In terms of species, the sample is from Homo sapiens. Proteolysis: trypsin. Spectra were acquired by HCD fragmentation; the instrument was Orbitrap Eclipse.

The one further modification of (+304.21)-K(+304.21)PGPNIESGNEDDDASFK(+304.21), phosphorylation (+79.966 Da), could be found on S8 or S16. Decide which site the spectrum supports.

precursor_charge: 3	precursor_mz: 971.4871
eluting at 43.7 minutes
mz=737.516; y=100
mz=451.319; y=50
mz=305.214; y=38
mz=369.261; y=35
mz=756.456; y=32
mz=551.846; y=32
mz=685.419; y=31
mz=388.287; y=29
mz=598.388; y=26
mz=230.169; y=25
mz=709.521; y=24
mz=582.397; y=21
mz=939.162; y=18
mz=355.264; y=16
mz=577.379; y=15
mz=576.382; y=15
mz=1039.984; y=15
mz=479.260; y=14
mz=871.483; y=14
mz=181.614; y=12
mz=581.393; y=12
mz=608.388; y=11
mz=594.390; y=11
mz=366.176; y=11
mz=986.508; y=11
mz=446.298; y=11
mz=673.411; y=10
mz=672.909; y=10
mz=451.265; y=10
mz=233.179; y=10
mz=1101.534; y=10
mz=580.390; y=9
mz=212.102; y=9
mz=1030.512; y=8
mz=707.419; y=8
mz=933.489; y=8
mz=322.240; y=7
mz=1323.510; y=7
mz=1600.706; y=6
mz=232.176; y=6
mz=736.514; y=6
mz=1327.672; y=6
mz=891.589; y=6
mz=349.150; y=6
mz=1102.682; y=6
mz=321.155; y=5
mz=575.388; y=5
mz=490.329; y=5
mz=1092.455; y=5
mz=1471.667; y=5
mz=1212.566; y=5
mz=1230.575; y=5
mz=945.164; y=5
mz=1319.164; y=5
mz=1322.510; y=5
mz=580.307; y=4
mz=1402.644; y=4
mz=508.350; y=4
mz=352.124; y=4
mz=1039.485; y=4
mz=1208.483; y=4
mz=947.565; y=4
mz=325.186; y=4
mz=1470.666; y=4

Compatible with y3 at 685.419, y4 at 756.456 and y5 at 871.483: S8. Not compatible: S16. S8 is the site: (+304.21)-K(+304.21)PGPNIES(+79.97)GNEDDDASFK(+304.21).

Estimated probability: 99%
What each peak is: 737.52 [b1], 451.32 [y1], 305.21 [tag ion], 369.26 [b1^2], 756.46 [y4], 551.85 [b5^2], 685.42 [y3], 598.39 [y2], 709.52 [a1], 479.26 [int. PGPNI], 871.48 [y5], 608.39 [b6^2], 366.18 [int. PGPN], 986.51 [y6], 446.30 [b3^2], 673.41 [b7^2 M+1], 672.91 [b7^2], 1101.53 [y7], 212.10 [int. PN], 707.42 [b8-H3PO4^2], 891.59 [b3], 1102.68 [b5], 1471.67 [y11-H3PO4 M+1], 1212.57 [y8-H2O], 1230.58 [y8], 1039.49 [y17-H3PO4^2], 325.19 [int. PNI], 1470.67 [y11-H3PO4]